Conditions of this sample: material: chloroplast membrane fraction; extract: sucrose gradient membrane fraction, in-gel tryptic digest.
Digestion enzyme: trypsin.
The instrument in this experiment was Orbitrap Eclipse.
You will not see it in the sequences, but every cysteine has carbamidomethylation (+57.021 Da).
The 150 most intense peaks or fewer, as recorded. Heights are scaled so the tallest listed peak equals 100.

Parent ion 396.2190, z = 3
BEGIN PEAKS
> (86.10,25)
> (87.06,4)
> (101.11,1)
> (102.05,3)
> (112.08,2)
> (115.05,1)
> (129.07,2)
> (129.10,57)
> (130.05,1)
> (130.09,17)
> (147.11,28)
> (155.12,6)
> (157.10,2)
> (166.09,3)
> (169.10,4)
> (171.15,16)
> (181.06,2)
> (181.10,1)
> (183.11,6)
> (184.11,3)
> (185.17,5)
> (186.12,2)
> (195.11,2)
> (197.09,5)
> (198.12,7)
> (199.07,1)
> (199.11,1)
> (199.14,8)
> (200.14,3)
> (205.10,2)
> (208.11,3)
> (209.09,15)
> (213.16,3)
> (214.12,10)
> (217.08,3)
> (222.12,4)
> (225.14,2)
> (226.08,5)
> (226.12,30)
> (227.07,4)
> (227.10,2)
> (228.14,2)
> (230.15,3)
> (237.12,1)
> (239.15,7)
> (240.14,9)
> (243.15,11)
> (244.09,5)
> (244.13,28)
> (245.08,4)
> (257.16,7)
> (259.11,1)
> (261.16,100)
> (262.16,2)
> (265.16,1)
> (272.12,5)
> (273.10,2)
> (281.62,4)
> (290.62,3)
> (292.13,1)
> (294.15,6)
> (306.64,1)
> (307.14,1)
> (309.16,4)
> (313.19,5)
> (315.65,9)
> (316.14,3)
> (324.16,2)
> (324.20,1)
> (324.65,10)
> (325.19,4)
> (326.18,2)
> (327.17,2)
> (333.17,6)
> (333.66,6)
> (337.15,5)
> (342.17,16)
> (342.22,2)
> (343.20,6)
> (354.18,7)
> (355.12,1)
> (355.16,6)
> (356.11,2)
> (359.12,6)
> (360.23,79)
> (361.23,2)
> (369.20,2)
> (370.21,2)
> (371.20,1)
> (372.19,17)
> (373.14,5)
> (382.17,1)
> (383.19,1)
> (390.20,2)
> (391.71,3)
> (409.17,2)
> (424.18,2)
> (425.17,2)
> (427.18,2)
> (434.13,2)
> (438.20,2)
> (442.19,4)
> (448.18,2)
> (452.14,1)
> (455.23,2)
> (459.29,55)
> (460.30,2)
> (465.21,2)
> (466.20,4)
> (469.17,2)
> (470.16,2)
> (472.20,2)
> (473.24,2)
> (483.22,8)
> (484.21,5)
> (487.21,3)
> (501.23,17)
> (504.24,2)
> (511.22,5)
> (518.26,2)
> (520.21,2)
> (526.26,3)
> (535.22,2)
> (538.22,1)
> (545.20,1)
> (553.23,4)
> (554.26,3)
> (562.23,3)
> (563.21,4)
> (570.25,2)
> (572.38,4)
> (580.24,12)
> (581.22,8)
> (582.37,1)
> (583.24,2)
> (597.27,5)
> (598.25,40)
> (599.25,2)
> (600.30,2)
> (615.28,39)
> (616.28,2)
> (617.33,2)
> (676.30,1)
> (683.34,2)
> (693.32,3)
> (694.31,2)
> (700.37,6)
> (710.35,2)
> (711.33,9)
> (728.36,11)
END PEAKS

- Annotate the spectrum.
  86.10 -> L/I immonium; 87.06 -> N immonium; 101.11 -> a1; 102.05 -> E immonium; 129.10 -> y1-H2O; 130.09 -> y1-NH3; 147.11 -> y1; 171.15 -> internal VV-CO; 185.17 -> internal IV-CO; 186.12 -> internal VN-CO; 199.14 -> internal VV; 200.14 -> internal NI-CO; 213.16 -> internal IV; 214.12 -> internal VN; 217.08 -> internal DE-CO; 227.07 -> internal DE-H2O; 228.14 -> internal NI; 230.15 -> y4^2; 239.15 -> b2-H2O; 240.14 -> b2-NH3; 243.15 -> y2-H2O; 244.09 -> internal QD; 244.13 -> y2-NH3; 245.08 -> internal DE; 257.16 -> b2; 261.16 -> y2; 262.16 -> y2 M+1; 313.19 -> internal VVN; 342.22 -> y3-H2O; 343.20 -> y3-NH3; 354.18 -> b3-H2O; 355.16 -> b3-NH3; 359.12 -> internal DEN; 360.23 -> y3; 361.23 -> y3 M+1; 372.19 -> b3; 373.14 -> internal QDE; 459.29 -> y4; 460.30 -> y4 M+1; 472.20 -> internal DENI; 473.24 -> a4; 483.22 -> b4-H2O; 484.21 -> b4-NH3; 501.23 -> b4; 572.38 -> y5; 597.27 -> b5-H2O; 598.25 -> b5-NH3; 599.25 -> b5-NH3 M+1; 615.28 -> b5; 616.28 -> b5 M+1; 700.37 -> a6; 710.35 -> b6-H2O; 711.33 -> b6-NH3; 728.36 -> b6

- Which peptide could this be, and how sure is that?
  KQDENIVVNK - 0.99

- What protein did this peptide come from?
  Ferredoxin--NADP reductase, leaf isozyme, chloroplastic (PETH, P10933, Pisum sativum), residues 68 to 77 (other genes whose proteins hold it: 1).

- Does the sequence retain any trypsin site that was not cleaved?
  The number of missed sites is 1: after K1.

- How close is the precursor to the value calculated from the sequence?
  Expected m/z 396.2191; deviation -0.2 ppm.